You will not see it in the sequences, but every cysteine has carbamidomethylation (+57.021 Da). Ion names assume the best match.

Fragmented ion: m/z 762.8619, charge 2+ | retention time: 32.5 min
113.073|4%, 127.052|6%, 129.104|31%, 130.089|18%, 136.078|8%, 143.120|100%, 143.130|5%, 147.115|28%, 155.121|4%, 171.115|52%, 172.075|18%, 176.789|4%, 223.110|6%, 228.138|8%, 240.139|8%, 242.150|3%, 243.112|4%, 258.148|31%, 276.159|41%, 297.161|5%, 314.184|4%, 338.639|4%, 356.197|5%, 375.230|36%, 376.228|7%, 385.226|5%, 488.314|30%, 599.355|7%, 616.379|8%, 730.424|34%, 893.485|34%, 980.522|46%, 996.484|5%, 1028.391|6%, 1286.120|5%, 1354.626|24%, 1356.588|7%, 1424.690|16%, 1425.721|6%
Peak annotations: 129.104 (y1-H2O) | 130.089 (y1-NH3) | 136.078 (immonium Y) | 147.115 (y1) | 172.075 (internal GN) | 243.112 (internal NQ) | 258.148 (y2-H2O) | 276.159 (y2) | 356.197 (internal NQL) | 375.230 (y3) | 488.314 (y4) | 616.379 (y5) | 730.424 (y6) | 893.485 (y7) | 980.522 (y8)
Hits:
  [Carbamyl]-AVGNCSYNQLVEK (strong)
Modified residues: carbamylation on the N-terminus
Explained intensity: 55%
Bond coverage: 8 of 12
Source protein: Ubiquitin carboxyl-terminal hydrolase MINDY-2 (MINDY2, Q8NBR6)
Observed mass: 1523.709 Da
Order not shown by the fragments: A1-C5

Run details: The sample comes from Homo sapiens. Digest: trypsin. Fragmentation technique: HCD.